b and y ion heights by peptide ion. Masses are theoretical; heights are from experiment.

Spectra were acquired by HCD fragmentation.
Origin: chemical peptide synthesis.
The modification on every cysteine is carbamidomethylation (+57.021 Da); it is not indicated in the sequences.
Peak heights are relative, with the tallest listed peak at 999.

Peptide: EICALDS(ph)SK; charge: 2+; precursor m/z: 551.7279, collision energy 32
147.11 529 y1
234.14 300 y2
243.13 250 b2
315.13 50 y5^2
401.14 160 y3
403.16 120 b3
430.66 300 y7^2
474.20 40 b4
516.17 330 y4
629.25 709 y5
700.29 999 y6
860.32 519 y7
956.34 60 b8

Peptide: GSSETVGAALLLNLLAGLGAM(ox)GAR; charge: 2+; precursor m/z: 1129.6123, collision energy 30
175.12 210 y1
303.18 110 y3
450.21 80 y4
521.25 190 y5
561.25 90 b6
578.27 859 y6
689.31 90 b8
691.36 370 y7
748.38 839 y8
760.35 220 b9
819.41 999 y9
873.43 230 b10
932.50 679 y10
986.52 210 b11
1045.58 430 y11
1099.60 90 b12
1159.63 979 y12
1272.71 749 y13
1385.79 669 y14
1498.88 340 y15
1569.91 330 y16
1697.97 300 y18

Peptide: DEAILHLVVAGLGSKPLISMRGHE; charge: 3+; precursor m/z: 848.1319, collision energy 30
148.06 80 y1
245.08 240 b2
285.12 30 y2
316.11 629 b3
342.14 20 y3
429.20 300 b4
446.25 10 b8^2
498.24 20 y4
520.27 260 y9^2
542.28 90 b5
559.81 30 b11^2
584.32 100 y10^2
616.36 20 b12^2
627.83 40 y11^2
629.28 20 y5
656.35 80 y12^2
679.34 200 b6
712.89 30 y13^2
716.31 150 y6
741.40 120 y14^2
776.92 110 y15^2
792.43 200 b7
800.96 30 b16^2
826.45 180 y16^2
829.40 130 y7
875.99 300 y17^2
891.49 190 b8
932.53 350 y18^2
942.48 60 y8
990.56 140 b9
1001.06 539 y19^2
1039.54 999 y9
1057.60 360 y20^2
1061.60 110 b10
1114.14 50 y21^2
1118.62 110 b11
1149.66 40 y22^2
1167.63 40 y10
1231.70 80 b12
1254.66 20 y11
1288.73 50 b13
1311.68 60 y12
1375.76 50 b14

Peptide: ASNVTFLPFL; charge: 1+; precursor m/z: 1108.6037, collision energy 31
273.12 270 b3
279.17 360 y2
372.19 360 b4
376.22 999 y3
473.24 230 b5
489.31 360 y4
620.30 370 b6
733.39 509 b7
977.51 120 b9

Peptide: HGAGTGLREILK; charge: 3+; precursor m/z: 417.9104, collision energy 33
147.11 480 y1
195.09 370 b2
260.20 120 y2
266.12 70 b3
323.15 40 b4
373.28 20 y3
375.70 90 b8^2
424.19 20 b5
440.23 999 b9^2
465.29 20 y8^2
481.22 60 b6
493.80 60 y9^2
496.77 859 b10^2
502.32 10 y4
529.32 60 y10^2
553.31 260 b11^2
557.83 220 y11^2
594.30 20 b7
658.42 20 y5
879.44 50 b9
929.58 30 y8
986.60 80 y9
992.53 60 b10

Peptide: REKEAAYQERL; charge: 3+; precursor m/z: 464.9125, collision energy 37
132.10 100 y1
272.15 160 b4^2
286.15 240 b2
288.20 160 y2
307.67 300 b5^2
343.19 70 b6^2
354.69 40 y5^2
414.25 320 b3
417.25 350 y3
543.29 320 b4
545.30 999 y4
614.33 290 b5
685.36 270 b6
708.37 999 y5
779.40 410 y6
848.43 40 b7
850.44 200 y7

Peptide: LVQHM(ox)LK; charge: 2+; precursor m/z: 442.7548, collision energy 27
147.11 270 y1
213.16 460 b2
260.20 90 y2
336.68 200 y5^2
341.22 80 b3
386.21 360 y6^2
407.23 190 y3
544.29 420 y4
625.31 40 b5
672.35 999 y5
738.40 100 b6

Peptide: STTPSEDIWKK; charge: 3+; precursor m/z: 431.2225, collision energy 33
147.11 569 y1
189.09 400 b2
231.15 40 y3^2
275.21 320 y2
287.69 110 y4^2
345.20 10 y5^2
453.24 130 y7^2
461.29 470 y3
501.77 999 y8^2
552.29 160 y9^2
574.37 160 y4
689.40 180 y5
818.44 180 y6
905.47 609 y7
1002.53 100 y8